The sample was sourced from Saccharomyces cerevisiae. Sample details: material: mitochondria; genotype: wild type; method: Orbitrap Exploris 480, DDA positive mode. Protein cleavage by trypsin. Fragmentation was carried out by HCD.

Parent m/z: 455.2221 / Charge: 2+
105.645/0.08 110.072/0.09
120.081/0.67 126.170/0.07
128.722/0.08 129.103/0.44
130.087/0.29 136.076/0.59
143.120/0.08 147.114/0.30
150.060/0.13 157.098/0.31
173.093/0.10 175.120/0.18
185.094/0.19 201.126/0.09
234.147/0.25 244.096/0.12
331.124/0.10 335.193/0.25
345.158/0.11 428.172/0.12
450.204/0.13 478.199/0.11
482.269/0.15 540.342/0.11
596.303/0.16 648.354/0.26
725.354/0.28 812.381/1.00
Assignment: PSENFTSK
How sure: firm, 99%
Matched intensity: 71%
Cleavages seen: 7 of 7
Protein: Serine hydroxymethyltransferase, mitochondrial (SHM1, P37292)
Residues: 59-66
Species: Saccharomyces cerevisiae
Cleavage: one end was not made by the enzyme
Order not fixed by the main ion series: none
Assignments: 120.081: immonium F; 129.103: y1-H2O; 130.087: y1-NH3; 147.114: y1; 157.098: a2; 185.094: b2; 234.147: y2; 244.096: internal EN; 331.124: internal SEN; 335.193: y3; 428.172: b4; 450.204: internal NFTS; 478.199: internal SENF; 482.269: y4; 596.303: y5; 725.354: y6; 812.381: y7